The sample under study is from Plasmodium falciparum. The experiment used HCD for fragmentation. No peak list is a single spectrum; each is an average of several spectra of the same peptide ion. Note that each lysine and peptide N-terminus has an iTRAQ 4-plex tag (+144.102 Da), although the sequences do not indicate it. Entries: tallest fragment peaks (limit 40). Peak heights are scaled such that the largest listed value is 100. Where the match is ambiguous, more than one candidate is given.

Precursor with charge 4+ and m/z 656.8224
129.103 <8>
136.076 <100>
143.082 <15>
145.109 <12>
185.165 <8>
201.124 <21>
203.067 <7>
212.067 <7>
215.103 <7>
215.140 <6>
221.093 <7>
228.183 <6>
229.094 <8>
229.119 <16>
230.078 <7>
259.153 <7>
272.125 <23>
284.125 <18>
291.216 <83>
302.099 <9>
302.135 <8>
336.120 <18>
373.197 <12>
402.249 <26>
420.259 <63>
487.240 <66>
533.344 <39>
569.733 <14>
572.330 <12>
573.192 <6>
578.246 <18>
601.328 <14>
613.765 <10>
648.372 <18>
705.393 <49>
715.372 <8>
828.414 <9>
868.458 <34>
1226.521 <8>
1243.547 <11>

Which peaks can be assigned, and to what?
y1 +K (291.216) | y2 +E (420.259) | y3 +I (533.344) | y4 +D (648.372) | y5 +G (705.393) | y6 +Y (868.458) | b1 +N (259.153) | b2 +N (373.197) | b3 +N (487.240) | b6 +INN (828.414) | b10 (1243.547) | y2-H2O (402.249) | b10-NH3 (1226.521) | DI-CO internal (201.124) | DS internal (203.067) | VD internal (215.103) | YG internal (221.093) | NN internal (229.094) | DI internal (229.119) | ND internal (230.078) | VDS-H2O internal (284.125) | DDA internal (302.099) | VDS internal (302.135) | YGD internal (336.120) | imm. Y (136.076) | cleaved tag (145.109)

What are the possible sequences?
NNNINNNDDALVDSVYGDIEK [99%]

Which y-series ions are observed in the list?
y1, y2, y3, y4, y5 and y6.

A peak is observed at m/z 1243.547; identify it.
The peak at m/z 1243.547 comes from b10, that is, the first 10 residues (NNNINNNDDA), charge 1+.

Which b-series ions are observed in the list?
b1, b2, b3, b6 and b10.